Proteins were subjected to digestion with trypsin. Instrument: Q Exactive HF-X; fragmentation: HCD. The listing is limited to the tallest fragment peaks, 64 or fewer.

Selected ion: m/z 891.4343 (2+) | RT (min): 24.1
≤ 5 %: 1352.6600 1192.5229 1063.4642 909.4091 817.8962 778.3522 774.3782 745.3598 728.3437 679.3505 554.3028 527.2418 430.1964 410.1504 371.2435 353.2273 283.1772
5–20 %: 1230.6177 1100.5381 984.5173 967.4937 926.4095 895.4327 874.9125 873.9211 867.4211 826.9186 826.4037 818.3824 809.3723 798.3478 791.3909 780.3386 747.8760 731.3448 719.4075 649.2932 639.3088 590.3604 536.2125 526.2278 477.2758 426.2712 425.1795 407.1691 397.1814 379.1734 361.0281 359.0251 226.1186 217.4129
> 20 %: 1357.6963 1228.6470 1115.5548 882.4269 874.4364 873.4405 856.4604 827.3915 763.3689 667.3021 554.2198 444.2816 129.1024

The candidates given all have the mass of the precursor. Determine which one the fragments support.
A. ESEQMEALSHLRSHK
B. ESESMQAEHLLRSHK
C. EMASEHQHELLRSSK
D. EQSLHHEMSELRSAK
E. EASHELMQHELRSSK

Selected: E, EASHELMQHELRSSK.

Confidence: confident, 99%
Peak assignments: y4 = 477.2758, y5 = 590.3604, y6 = 719.4075, y7 = 856.4604, y8 = 984.5173, y9 = 1115.5548, y10 = 1228.6470, y11 = 1357.6963, y11++ = 679.3505, y12++ = 747.8760, y13++ = 791.3909, y14++ = 826.9186, b4 = 425.1795, b5 = 554.2198, b6 = 667.3021, b7 = 798.3478, b8 = 926.4095, b9 = 1063.4642, b10 = 1192.5229, b12++ = 731.3448, b14++ = 818.3824, y1-H2O = 129.1024, y8-NH3 = 967.4937, y14-H2O++ = 817.8962, b4-H2O = 407.1691, b5-H2O = 536.2125, b6-H2O = 649.2932, b7-H2O = 780.3386, b14-H2O++ = 809.3723, a4 = 397.1814, a5 = 526.2278, a6 = 639.3088, prec-H2O++ = 882.4269